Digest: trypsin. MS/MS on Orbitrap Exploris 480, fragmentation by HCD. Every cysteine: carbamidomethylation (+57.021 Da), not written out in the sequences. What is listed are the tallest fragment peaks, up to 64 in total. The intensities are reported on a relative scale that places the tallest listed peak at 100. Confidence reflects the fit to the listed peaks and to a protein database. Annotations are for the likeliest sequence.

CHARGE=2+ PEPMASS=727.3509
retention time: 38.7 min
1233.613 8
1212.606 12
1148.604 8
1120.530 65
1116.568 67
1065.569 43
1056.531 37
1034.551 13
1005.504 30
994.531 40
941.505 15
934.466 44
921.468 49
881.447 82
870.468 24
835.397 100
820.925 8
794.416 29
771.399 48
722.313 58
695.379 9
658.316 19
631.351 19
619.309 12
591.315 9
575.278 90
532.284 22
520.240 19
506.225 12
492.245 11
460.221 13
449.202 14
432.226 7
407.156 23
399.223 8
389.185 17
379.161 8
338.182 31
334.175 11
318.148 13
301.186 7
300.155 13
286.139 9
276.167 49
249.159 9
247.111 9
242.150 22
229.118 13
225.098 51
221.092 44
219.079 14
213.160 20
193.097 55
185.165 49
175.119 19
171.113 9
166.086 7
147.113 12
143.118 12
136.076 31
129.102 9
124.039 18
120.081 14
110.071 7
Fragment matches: y1 +R 175.119 | y2 +T 276.167 | y5 +PSD 575.278 | y6 +M(ox) 722.313 | y7 +I 835.397 | y8 +V 934.466 | y9 +A 1005.504 | y10 +D 1120.530 | y11 +I 1233.613 | b2 +GY 221.092 | b3 +I 334.175 | b4 +D 449.202 | b5 +A 520.240 | b6 +V 619.309 | y6-64 658.316 | y7-64 771.399 | y8-64 870.468 | y9-64 941.505 | y10-64 1056.531 | a2 193.097 | a5 492.245 | a6 591.315 | internal-AV-28 143.118 | internal-AV 171.113 | internal-VI-28 185.165 | internal-VI 213.160 | internal-ID 229.118 | internal-DAV 286.139 | internal-IDA 300.155 | internal-IDAV 399.223 | imm Y 136.076
Interpretation: GYIDAVIM(ox)PSDTR
Probability: 0.99
Mods: oxidation on M8
Chemical formula: C62H100N16O22S
Mass error: -3.2 ppm
Intensity explained: 57%